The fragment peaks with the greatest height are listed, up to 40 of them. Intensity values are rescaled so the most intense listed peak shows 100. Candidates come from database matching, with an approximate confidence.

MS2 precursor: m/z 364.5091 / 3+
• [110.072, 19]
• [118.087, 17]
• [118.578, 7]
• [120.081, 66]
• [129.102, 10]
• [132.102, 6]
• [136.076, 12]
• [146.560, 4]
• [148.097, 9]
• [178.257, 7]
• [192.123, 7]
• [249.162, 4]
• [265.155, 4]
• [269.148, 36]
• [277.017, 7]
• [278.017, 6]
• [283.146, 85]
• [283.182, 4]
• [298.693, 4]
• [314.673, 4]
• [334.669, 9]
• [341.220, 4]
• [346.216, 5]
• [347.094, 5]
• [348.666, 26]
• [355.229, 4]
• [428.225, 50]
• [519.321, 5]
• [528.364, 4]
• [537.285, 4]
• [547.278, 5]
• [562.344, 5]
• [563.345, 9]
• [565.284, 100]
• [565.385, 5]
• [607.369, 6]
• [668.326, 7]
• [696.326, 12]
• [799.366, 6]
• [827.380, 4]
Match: RVGDHMMFV (99%)
Explained intensity: 67%
Bonds covered: 5 of 8
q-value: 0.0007
Protein: Midnolin (MIDN, Q504T8)
Residues: 144-152
Taxon: Homo sapiens
Precursor neutral mass: 1090.505 Da
Stretches of unproven order: R1-D4
Peak annotations: 110.07 is Imm-H, 118.09 is y1, 120.08 is b2-17^2, 148.10 is b3-18^2, 265.16 is y2, 283.15 is b5^2, 348.67 is b6^2, 428.23 is b4, 547.28 is b5-18, 565.28 is b5, 668.33 is a6, 696.33 is b6

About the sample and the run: The sample was prepared from Homo sapiens. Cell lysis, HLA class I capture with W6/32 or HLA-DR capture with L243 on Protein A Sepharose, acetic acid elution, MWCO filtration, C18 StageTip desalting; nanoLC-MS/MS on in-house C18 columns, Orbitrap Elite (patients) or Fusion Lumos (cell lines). The sample: clinical group: acute myeloid leukemia; extract: HLA-bound peptides (immunoprecipitation). The experiment did not involve protease digestion of the sample. Ions fragmented via HCD.